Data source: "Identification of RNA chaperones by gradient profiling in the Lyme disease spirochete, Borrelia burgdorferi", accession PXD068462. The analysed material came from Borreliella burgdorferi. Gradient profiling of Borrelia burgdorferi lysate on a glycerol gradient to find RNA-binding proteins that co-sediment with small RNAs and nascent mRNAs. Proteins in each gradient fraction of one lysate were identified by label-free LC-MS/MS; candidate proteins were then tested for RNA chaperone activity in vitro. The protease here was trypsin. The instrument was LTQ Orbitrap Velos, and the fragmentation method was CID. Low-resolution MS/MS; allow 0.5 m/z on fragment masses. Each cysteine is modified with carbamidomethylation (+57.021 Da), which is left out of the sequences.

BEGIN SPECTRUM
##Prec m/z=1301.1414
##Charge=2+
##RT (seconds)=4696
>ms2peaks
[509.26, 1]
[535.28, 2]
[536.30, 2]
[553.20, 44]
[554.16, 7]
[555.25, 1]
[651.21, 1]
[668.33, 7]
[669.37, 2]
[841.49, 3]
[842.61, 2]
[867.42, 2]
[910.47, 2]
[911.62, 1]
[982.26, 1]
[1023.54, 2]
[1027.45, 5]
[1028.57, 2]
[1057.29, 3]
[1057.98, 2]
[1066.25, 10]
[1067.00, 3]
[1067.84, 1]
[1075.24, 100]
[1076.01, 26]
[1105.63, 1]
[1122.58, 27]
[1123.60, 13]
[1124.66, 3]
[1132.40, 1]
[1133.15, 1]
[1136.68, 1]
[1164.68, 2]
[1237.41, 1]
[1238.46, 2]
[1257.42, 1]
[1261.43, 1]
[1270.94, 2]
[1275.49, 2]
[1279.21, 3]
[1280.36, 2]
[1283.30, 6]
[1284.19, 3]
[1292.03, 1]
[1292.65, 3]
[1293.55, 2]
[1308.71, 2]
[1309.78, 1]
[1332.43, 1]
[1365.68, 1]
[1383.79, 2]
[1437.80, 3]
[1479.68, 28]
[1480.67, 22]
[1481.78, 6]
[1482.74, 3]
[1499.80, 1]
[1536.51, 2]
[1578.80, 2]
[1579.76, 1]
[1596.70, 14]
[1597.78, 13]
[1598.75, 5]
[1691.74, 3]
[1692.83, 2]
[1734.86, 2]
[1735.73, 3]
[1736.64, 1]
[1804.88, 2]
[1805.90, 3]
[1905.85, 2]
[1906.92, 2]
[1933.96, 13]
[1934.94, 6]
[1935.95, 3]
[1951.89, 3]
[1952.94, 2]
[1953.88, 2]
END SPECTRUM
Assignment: [Gln->pyro-Glu]-QIIDSRGNPTVEADVILEDGTYGR (very strong, 99%)
PTMs: cyclisation to pyroglutamate on the N-terminus
Calculated monoisotopic mass: 2600.2718 Da
Error: -1.4 ppm
Share of listed intensity explained: 63%
Cleavages seen: 10 of 23
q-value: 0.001
Protein: Enolase (eno, O51312)
Protein positions: 12-35
Taxon: Borreliella burgdorferi
Precursor neutral mass: 2600.268 Da
Interpreted peaks: y5 (553.20), y10 (1122.58), y13 (1437.80), y16 (1734.86), y18 (1905.85), y20²⁺ (1075.24), b8 (867.42), b14 (1479.68), b15 (1578.80), b16 (1691.74), b17 (1804.88), b18 (1933.96), y5-NH3 (536.30), y20-H2O²⁺ (1066.25), y5 isotope (554.16), y10 isotope (1123.60), b14 isotope (1480.67), b15 isotope (1579.76), b16 isotope (1692.83), y16 isotope (1735.73), y18 isotope (1906.92), b18 isotope (1934.94)